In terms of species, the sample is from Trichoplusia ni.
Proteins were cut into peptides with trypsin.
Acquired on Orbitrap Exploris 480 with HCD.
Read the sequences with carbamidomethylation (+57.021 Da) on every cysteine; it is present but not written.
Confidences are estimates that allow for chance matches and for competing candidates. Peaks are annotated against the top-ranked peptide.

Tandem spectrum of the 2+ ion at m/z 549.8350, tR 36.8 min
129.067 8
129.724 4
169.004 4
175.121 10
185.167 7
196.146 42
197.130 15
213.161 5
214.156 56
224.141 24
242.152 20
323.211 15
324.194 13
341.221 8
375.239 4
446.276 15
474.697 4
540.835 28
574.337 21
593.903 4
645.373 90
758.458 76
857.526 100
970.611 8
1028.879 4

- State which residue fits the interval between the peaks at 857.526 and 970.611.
  The match is leucine or isoleucine (L/I): gap 113.085, residue mass 113.084.

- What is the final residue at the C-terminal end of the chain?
  Residue: arginine (R).

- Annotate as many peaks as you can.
  y1+	175.121
y3+	375.239
y4+	446.276
y5+	574.337
y6+	645.373
y7+	758.458
y8+	857.526
y9+	970.611
b2+	242.152
b3+	341.221
b2-H2O+	224.141
b3-H2O+	323.211
b3-NH3+	324.194
a2+	214.156
parent-H2O++	540.835
internal-IV-CO	185.167
internal-IV	213.161

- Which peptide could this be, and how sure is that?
  * QIVIAQASIR [firm]

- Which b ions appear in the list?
  b2 and b3.